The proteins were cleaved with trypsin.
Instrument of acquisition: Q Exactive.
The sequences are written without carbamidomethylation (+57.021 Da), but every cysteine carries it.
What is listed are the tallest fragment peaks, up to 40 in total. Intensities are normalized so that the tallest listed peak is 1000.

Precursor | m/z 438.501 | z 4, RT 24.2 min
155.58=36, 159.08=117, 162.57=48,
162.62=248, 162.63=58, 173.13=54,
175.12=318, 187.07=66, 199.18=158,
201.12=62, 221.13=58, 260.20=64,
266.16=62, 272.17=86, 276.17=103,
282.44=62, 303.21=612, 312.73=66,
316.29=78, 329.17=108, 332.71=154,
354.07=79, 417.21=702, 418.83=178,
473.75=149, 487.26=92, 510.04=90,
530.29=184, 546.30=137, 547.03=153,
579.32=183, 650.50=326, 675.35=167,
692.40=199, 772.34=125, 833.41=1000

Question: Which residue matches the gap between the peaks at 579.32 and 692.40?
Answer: A difference of 113.08 is observed; it matches leucine or isoleucine (L/I), residue mass 113.08.

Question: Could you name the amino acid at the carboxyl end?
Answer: It is arginine (R).

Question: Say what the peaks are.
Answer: 159.08 [int. SA] | 173.13 [int. IS-CO] | 175.12 [y_1] | 201.12 [int. IS] | 303.21 [y_2] | 329.17 [y_5-H2O++] | 417.21 [y_7++] | 473.75 [y_8++] | 530.29 [y_9++] | 546.30 [y_4] | 579.32 [b_5] | 675.35 [y_5] | 692.40 [b_6] | 833.41 [y_7]

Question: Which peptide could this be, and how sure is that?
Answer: AKHEILLISAEQDKR (confident)